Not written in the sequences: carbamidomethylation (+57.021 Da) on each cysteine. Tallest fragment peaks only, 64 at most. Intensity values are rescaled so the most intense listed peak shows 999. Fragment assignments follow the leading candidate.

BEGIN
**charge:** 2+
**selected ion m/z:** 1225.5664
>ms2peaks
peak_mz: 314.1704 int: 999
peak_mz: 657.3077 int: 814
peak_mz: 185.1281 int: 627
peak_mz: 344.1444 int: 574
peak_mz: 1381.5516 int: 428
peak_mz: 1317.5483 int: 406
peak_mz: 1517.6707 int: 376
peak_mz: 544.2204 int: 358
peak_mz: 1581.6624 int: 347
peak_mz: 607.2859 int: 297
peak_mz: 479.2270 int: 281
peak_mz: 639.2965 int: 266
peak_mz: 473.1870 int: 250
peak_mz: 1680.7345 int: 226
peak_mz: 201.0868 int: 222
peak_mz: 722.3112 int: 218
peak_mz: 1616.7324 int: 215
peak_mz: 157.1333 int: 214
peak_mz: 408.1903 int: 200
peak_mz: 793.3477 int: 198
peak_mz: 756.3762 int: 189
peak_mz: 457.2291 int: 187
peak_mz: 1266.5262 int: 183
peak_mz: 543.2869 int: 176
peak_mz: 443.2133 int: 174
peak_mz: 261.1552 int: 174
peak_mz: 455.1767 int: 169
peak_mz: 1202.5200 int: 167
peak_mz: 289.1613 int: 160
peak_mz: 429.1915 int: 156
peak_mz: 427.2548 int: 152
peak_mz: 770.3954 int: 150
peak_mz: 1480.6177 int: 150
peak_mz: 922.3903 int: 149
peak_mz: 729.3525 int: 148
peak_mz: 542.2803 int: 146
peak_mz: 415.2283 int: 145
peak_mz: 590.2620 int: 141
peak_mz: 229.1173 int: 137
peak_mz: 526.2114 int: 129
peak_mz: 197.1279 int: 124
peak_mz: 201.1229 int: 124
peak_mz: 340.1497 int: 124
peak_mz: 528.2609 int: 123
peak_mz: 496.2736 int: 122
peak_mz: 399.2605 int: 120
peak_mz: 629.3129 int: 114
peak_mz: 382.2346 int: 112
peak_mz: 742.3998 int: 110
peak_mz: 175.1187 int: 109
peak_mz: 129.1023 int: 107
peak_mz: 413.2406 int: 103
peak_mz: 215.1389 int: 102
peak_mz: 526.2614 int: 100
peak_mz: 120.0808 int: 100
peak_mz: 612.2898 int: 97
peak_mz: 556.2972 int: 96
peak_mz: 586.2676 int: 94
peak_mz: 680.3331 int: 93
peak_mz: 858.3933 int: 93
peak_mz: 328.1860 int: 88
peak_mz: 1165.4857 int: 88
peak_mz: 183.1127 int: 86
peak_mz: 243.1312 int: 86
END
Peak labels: 261.1552 [y2] | 408.1903 [y3] | 479.2270 [y4] | 607.2859 [y5] | 722.3112 [y6] | 793.3477 [y7] | 922.3903 [y8] | 1165.4857 [y10] | 1266.5262 [y11] | 1381.5516 [y12] | 1480.6177 [y13] | 1581.6624 [y14] | 1680.7345 [y15] | 185.1281 [b2] | 314.1704 [b3] | 427.2548 [b4] | 542.2803 [b5] | 657.3077 [b6] | 770.3954 [b7] | 129.1023 [y1-H2O] | 415.2283 [y4-CH4SO] | 543.2869 [y5-CH4SO] | 590.2620 [y5-NH3] | 729.3525 [y7-CH4SO] | 858.3933 [y8-CH4SO] | 1202.5200 [y11-CH4SO] | 1317.5483 [y12-CH4SO] | 1517.6707 [y14-CH4SO] | 1616.7324 [y15-CH4SO] | 639.2965 [b6-H2O] | 157.1333 [a2] | 399.2605 [a4] | 629.3129 [a6] | 742.3998 [a7] | 183.1127 [int VT-H2O] | 201.0868 [int AE] | 201.1229 [int VT] | 215.1389 [int EI-CO] | 229.1173 [int ID] | 243.1312 [int EI] | 328.1860 [int DIV] | 344.1444 [int IDD] | 443.2133 [int DDIV] | 457.2291 [int IDDI] | 473.1870 [int EIDD]
Putative peptide: LAEIDDIVTVDTNEEADQAM(ox)NK, confident, 99%
Modified residues: oxidation on M20
Precursor error: +0.7 ppm
Matched intensity: 81%
Cleavages seen: 18 of 21

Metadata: The study covers Spodoptera frugiperda and Trichoplusia ni. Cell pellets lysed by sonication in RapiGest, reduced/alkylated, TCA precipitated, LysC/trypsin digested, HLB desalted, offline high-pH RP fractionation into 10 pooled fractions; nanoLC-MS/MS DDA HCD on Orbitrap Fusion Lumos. Sample conditions: strain: Sf21; material: cells; extract: tryptic peptides, high pH reversed-phase prefractionated; method: MaxQuant Andromeda peak list, HCD FTMS. The protein sample was treated with trypsin for digestion. Fragment peaks have been charge-reduced to 1+ wherever their charge could be determined.